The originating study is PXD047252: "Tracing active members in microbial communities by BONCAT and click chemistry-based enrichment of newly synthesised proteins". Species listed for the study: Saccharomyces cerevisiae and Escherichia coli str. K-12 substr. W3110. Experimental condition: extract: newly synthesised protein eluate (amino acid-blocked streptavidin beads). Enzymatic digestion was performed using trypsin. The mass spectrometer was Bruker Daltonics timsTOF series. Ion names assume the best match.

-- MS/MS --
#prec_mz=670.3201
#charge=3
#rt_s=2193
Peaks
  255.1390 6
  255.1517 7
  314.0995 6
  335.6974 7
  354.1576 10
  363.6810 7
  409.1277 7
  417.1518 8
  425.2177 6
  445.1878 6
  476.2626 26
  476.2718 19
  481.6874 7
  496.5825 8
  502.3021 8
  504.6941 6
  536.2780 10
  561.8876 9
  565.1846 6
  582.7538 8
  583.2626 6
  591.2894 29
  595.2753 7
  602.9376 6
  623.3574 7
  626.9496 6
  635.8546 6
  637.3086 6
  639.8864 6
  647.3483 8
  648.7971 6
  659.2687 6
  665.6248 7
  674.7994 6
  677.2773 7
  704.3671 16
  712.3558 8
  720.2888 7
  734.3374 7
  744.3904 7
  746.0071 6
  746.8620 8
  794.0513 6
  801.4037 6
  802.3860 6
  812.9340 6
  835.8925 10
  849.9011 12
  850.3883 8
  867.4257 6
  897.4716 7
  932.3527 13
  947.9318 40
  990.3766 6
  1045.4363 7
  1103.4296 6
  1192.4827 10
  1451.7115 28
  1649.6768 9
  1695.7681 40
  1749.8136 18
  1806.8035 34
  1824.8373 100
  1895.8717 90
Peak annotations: 1824.8373 y15+ | 1895.8717 y16+ | 591.2894 y5+ | 476.2626 y4+ | 704.3671 y6+ | 1045.4363 b9+
Likeliest peptide: IAQEDC(+57.02)RN(+0.98)GFLLDGFPR
Certainty: moderate, 80%
Other candidates: anything else - very weak, 20%